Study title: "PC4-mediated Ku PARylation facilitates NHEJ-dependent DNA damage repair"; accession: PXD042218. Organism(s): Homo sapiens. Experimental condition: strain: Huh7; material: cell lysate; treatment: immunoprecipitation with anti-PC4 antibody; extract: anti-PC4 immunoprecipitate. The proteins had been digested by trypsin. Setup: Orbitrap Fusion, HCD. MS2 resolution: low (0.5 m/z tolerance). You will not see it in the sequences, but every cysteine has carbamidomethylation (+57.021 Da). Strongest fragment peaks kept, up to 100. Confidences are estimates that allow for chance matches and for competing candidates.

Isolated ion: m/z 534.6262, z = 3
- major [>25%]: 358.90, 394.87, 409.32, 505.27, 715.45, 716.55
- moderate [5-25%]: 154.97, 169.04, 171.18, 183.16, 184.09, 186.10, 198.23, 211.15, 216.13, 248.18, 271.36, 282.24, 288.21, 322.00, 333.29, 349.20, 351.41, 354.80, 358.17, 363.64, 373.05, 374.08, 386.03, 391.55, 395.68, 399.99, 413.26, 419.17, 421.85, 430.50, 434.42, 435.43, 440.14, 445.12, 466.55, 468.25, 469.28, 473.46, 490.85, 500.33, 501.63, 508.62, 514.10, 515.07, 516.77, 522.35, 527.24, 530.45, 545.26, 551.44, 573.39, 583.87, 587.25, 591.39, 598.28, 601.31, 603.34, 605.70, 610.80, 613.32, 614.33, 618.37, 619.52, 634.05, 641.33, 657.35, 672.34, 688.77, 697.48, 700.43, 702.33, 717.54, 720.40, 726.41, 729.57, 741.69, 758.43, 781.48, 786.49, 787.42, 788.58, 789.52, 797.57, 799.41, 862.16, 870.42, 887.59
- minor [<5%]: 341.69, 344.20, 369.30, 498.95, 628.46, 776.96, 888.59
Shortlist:
#1 SKKVCNVAPIAGETK (prob. 99%)
Calculated monoisotopic mass: 1600.8607 Da | Error: -2.4 ppm | Explained intensity: 32% | Source protein: Nucleolar GTP-binding protein 2 (GNL2, Q13823) | Residues: 332-346 | Organism: Homo sapiens | Precursor neutral mass: 1600.857 Da
Peak assignments: b2-H2O at 198.23 | b2 at 216.13 | y2 at 248.18 | b3 at 344.20 | y7++ at 358.17 | y9-H2O++ or y4 at 434.42 | b8-H2O++ at 435.43 | y5 at 505.27 | y6-NH3 at 601.31 | b5 at 603.34 | b12++ at 613.32 | y6 at 618.37 | y6 isotope at 619.52 | y7 at 715.45 | y7 isotope at 716.55 | y8 at 786.49 | y8 isotope at 787.42 | b8 at 887.59 | b8 isotope at 888.59